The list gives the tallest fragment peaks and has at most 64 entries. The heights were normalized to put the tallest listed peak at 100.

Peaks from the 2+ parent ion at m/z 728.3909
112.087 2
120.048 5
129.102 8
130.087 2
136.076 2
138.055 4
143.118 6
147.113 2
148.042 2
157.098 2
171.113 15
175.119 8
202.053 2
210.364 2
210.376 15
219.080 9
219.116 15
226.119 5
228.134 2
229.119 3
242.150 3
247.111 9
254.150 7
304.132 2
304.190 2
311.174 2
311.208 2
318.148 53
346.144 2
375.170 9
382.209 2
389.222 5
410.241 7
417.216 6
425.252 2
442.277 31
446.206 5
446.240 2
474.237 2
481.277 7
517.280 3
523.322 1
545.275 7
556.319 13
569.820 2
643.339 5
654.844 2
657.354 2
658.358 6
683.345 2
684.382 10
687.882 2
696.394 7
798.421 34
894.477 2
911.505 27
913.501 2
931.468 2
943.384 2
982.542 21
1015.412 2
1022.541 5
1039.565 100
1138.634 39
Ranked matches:
1. VAM(+15.99)VGALNQNPGLR | near certain
Modified residues: oxidation on M3
Explained intensity: 87%
From protein: Glutathione S-transferase (gst1, P74665)
Residues: 107-120
Interpreted peaks: 112.087 [imm(R-NH3)], 129.102 [int VG-CO], 143.118 [a2], 157.098 [int VG], 171.113 [b2], 175.119 [y1], 219.080 [int AM(+15.99)], 219.116 [int M(+15.99)V-CO], 228.134 [int LN], 242.150 [int GAL], 247.111 [int M(+15.99)V], 254.150 [b3-CH4SO], 304.132 [int M(+15.99)VG], 318.148 [b3], 375.170 [int AM(+15.99)VG], 382.209 [int NPGL], 389.222 [a4], 410.241 [b5-CH4SO], 417.216 [b4], 425.252 [y4-NH3], 442.277 [y4], 446.240 [a5], 474.237 [b5], 481.277 [b6-CH4SO], 517.280 [a6], 545.275 [b6], 556.319 [y5], 569.820 [y11++], 643.339 [y12++], 658.358 [b7], 684.382 [y6], 696.394 [precursor-CH4SO++], 798.421 [y7], 894.477 [y8-NH3], 911.505 [y8], 982.542 [y9], 1022.541 [y10-NH3], 1039.565 [y10], 1138.634 [y11]

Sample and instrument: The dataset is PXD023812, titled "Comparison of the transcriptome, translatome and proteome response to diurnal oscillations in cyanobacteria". Taxon: Synechocystis sp. PCC 6803 substr. GT-I. The sample: strain: PCC 6803 substrain GT-I; material: cells; medium: BG-11; setting: turbidostat photobioreactor, artificial day-night light regime, 7% CO2. The proteins were cleaved with trypsin. Which instrument and fragmentation? Q Exactive HF and HCD.